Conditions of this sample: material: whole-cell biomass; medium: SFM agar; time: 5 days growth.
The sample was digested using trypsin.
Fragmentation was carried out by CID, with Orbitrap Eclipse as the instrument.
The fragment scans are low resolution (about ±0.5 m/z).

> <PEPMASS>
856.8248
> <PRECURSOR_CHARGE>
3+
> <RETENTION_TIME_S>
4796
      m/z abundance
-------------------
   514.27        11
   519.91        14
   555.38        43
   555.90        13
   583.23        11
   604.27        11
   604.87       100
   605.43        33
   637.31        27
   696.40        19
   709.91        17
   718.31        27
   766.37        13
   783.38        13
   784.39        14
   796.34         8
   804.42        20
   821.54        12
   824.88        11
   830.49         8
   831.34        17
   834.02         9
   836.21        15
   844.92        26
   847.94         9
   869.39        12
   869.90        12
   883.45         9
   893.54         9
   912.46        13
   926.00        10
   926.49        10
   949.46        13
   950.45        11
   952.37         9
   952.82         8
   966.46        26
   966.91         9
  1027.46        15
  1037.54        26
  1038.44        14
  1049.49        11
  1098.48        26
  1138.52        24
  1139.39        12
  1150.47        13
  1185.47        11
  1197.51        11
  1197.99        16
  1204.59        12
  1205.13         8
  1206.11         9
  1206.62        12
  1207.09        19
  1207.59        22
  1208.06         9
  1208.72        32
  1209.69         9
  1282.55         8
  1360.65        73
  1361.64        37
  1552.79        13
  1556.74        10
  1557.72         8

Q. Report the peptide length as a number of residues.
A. It has 19 residues.

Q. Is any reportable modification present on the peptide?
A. Yes. To report: a TMTpro tag on the N-terminus and a TMTpro tag on K1.

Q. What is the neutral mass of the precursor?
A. Computed: 2567.453 Da. Method: (m/z − 1.00728) × 3.

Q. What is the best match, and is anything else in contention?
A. [TMTpro]-K[TMTpro]ATEAVPITFALGTADAQR (confidence 0.99)

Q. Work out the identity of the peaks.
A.
ion	m/z
b6^2+	604.87
y13	1360.65
b5^2+	555.38
y13 isotope	1361.64
b6	1208.72
y7	718.31
b8^2+	709.91
y8	831.34
b4^2+	519.91
y15^2+	766.37
y11	1150.47
y16-H2O^2+	821.54
b11^2+	869.39
y10	1049.49
b12^2+	926.49
b6 isotope	1209.69
b10^2+	834.02
y16^2+	830.49

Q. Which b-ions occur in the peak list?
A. b4, b5, b6, b8, b10, b11 and b12.